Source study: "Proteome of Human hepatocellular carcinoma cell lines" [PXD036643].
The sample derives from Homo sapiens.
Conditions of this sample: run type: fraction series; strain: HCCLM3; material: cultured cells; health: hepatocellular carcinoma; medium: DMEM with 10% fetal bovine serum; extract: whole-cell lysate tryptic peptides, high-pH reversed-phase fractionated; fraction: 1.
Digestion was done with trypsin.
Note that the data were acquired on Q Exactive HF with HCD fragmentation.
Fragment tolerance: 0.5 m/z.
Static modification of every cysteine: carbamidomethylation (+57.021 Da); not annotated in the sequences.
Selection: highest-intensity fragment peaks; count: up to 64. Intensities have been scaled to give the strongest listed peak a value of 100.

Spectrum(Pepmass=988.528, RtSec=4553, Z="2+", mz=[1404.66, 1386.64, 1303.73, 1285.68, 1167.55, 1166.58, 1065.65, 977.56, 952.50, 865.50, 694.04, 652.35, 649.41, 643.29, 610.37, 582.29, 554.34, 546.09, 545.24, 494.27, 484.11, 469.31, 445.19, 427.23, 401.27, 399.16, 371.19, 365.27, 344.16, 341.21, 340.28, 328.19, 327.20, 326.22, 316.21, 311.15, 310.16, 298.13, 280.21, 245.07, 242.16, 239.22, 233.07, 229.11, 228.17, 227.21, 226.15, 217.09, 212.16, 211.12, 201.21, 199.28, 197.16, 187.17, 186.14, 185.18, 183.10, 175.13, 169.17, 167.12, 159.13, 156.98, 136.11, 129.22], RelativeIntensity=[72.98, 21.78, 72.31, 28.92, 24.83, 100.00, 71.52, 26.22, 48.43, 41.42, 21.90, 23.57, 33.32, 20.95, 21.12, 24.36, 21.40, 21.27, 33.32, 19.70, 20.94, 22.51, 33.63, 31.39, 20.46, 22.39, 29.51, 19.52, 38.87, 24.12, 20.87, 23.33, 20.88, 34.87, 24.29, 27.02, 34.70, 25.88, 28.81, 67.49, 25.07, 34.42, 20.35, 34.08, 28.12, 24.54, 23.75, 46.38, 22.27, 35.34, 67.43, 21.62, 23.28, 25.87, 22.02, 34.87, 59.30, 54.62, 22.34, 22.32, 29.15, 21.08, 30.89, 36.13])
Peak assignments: 175.13: y1 | 201.21: a2 | 211.12: b2-H2O | 229.11: b2 | 298.13: a3 | 326.22: b3 | 401.27: y3 | 554.34: b5-H2O | 649.41: y5 | 652.35: y11^2+ | 694.04: y12-H2O^2+ | 865.50: y7 | 952.50: y8 | 1065.65: y9 | 1166.58: y10 | 1167.55: y10 isotope | 1285.68: y11-H2O | 1303.73: y11 | 1386.64: y12-H2O | 1404.66: y12
Likeliest peptide: DLPFVTHTLSSEFTILR
How sure: very strong
Modified residues: none | Molecular formula: C91H142N22O27 | Bond coverage: 11 of 16 | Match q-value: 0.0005 | Source protein: Cytosolic arginine sensor for mTORC1 subunit 2 (CASTOR2, A6NHX0) | Residues: 131-147 | Protein's organism: Homo sapiens | Neutral mass: 1975.041 Da | Residues the ladder does not order: D1-L2, F4-V5, S11-E12, F13-T14